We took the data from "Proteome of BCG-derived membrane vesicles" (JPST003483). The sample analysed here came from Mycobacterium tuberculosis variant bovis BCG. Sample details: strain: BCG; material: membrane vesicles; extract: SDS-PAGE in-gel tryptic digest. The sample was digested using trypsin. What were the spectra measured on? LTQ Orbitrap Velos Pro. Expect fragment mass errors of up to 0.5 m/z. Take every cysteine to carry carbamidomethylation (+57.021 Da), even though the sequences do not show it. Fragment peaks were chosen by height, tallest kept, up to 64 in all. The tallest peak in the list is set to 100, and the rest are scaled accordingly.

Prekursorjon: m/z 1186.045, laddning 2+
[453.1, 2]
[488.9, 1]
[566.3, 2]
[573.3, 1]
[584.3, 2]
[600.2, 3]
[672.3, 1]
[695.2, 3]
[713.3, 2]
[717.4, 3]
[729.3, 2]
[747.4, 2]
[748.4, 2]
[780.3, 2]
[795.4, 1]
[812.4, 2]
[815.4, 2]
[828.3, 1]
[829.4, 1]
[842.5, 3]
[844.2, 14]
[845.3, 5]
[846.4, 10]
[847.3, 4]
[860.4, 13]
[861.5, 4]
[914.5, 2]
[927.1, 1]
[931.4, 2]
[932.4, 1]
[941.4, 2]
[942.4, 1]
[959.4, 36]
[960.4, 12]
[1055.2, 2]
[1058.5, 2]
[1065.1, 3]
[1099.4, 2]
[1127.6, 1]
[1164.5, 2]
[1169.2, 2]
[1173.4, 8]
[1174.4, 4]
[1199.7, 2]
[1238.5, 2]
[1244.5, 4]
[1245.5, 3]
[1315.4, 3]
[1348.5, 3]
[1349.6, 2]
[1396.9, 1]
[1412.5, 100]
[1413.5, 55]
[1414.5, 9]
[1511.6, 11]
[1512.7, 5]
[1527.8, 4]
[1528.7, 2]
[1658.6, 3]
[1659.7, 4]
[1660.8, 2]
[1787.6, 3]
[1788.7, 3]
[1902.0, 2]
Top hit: EIEVLEFVPAADVDPM(diox)M(ox)FDR (likely)
Measured neutral mass: 2370.075 Da
Ions assigned: 453.1 -> b4-H2O, 566.3 -> b5-H2O, 695.2 -> b6-H2O, 713.3 -> b6, 729.3 -> y5-H2O, 842.5 -> b7-H2O, 844.2 -> y6, 845.3 -> y6 isotope, 860.4 -> b7, 861.5 -> b7 isotope, 959.4 -> b8, 960.4 -> b8 isotope, 1058.5 -> y8, 1065.1 -> y18(2+), 1173.4 -> y9, 1174.4 -> y9 isotope, 1244.5 -> y10, 1245.5 -> y10 isotope, 1315.4 -> y11, 1412.5 -> y12, 1413.5 -> y12 isotope, 1511.6 -> y13, 1512.7 -> y13 isotope, 1527.8 -> b14, 1528.7 -> b14 isotope, 1658.6 -> y14